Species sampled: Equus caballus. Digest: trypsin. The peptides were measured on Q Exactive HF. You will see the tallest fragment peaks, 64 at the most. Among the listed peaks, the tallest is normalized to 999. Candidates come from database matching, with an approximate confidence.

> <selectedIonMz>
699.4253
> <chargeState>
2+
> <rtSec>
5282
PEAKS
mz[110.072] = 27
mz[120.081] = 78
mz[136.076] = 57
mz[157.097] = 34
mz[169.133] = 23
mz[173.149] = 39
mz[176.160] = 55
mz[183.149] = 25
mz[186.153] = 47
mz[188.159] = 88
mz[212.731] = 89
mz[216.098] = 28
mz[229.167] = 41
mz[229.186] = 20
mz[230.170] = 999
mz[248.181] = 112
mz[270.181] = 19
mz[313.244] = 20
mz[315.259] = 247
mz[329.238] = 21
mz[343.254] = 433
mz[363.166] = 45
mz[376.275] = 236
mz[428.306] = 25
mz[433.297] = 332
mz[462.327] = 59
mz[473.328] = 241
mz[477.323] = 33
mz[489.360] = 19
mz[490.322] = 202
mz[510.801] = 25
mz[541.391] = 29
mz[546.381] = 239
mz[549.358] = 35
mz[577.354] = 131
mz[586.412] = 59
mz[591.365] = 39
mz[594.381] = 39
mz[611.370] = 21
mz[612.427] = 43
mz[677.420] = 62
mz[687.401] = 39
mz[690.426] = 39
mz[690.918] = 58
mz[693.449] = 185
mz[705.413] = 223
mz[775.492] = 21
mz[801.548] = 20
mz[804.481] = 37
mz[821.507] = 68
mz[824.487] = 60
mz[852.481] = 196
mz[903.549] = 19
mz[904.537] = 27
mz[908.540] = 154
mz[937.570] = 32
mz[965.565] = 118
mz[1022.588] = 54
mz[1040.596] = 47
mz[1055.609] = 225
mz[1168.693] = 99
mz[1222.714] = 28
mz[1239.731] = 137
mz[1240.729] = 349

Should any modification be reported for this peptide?
Yes. The peptide carries the following: a TMT 6/10/11-plex tag on the N-terminus and a TMT 6/10/11-plex tag on K8.

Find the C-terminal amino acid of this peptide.
It is lysine (K).

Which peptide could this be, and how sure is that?
(tmt)-LFSQFLGK(tmt), probability 0.99

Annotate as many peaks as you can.
120.08 is immonium F; 216.10 is internal SQ; 230.17 is whole tag; 315.26 is a1; 343.25 is b1; 363.17 is internal FSQ; 376.28 is y1; 433.30 is y2; 462.33 is a2; 490.32 is b2; 546.38 is y3; 549.36 is a3; 577.35 is b3; 677.42 is a4; 687.40 is b4-18; 690.43 is p-18^2; 690.92 is p-17^2; 693.45 is y4; 705.41 is b4; 804.48 is y5-17; 821.51 is y5; 824.49 is a5; 852.48 is b5; 908.54 is y6; 937.57 is a6; 965.57 is b6; 1022.59 is b7; 1055.61 is y7

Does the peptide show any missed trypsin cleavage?
No missed cleavages.